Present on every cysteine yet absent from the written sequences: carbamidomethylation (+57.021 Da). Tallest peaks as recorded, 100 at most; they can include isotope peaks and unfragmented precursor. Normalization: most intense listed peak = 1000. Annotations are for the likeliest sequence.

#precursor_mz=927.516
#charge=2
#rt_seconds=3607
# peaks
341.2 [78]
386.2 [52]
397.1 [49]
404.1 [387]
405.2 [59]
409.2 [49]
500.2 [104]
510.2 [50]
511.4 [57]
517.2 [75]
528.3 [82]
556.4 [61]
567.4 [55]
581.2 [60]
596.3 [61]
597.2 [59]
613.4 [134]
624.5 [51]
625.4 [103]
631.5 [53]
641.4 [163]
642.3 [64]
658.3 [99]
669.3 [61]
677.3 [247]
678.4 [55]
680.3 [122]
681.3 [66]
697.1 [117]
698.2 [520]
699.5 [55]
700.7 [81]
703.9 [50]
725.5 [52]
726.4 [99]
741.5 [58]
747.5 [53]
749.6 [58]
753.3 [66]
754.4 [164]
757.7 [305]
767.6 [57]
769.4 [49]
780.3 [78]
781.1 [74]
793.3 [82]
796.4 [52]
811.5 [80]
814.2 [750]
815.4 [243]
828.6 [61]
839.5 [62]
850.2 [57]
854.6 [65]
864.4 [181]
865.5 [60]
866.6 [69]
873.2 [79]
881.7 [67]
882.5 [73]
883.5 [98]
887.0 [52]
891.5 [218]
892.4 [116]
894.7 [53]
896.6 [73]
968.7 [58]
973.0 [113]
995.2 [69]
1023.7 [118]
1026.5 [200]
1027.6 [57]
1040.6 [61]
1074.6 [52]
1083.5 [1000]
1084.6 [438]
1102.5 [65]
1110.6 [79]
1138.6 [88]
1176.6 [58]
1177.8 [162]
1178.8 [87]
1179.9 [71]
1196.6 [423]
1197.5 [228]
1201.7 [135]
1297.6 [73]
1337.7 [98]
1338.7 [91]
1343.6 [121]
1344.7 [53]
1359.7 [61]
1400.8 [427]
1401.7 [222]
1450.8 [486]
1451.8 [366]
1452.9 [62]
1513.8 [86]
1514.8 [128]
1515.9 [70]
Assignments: y3 +PCK at 404.1 | y4 +L at 517.2 | y5 +C at 677.3 | y6 +H at 814.2 | y8 +LV at 1026.5 | y9 +G at 1083.5 | y10 +L at 1196.6 | y11 +F at 1343.6 | y12 +G at 1400.8 | y12(2+) at 700.7 | y13 +L at 1513.8 | y13(2+) at 757.7 | b3 +INL at 341.2 | b5 +LG at 511.4 | b6 +F at 658.3 | b8 +LG at 828.6 | b10 +LV at 1040.6 | b11 +H at 1177.8 | b12 +C at 1337.7 | b13 +L at 1450.8 | y3-H2O at 386.2 | y4-NH3 at 500.2 | y6-H2O at 796.4 | b6-NH3 at 641.4 | b7-H2O at 753.3 | b7-NH3 at 754.4 | b8-NH3 at 811.5 | b10-NH3 at 1023.7 | y3 M+1 at 405.2 | b6-NH3 M+1 at 642.3 | y5 M+1 at 678.4 | y6 M+1 at 815.4 | y8 M+1 at 1027.6 | y9 M+1 at 1084.6 | b11 M+1 at 1178.8 | y10 M+1 at 1197.5 | b12 M+1 at 1338.7 | y11 M+1 at 1344.7 | y12 M+1 at 1401.7 | b13 M+1 at 1451.8
Putative peptide: INLLGFLGLVHCLPCK
Estimated probability: 0.99
Also possible: none
Mods: only the fixed ones; Calculated monoisotopic mass: 1853.0056 Da; Backbone bonds with an ion: 10 of 15; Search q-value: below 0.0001; Protein: Follistatin-related protein 3 (FSTL3, O95633); Location: 81-96; Precursor neutral mass: 1853.017 Da; Order taken from the database: I1-L3, L9-V10, P14-K16

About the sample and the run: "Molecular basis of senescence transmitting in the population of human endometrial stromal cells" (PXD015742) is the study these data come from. Source species: Homo sapiens. Sample details: strain: endometrial stromal cells from menstrual blood; material: conditioned medium (secretome); treatment: sublethal H2O2 oxidative stress (senescent); time: 7 days after oxidative stress; medium: serum-free DMEM/F12, 16 h conditioning. Digestion was done with trypsin. Analysis was carried out on LTQ Orbitrap Velos. Fragments were measured at unit resolution, so match them within 0.5 m/z.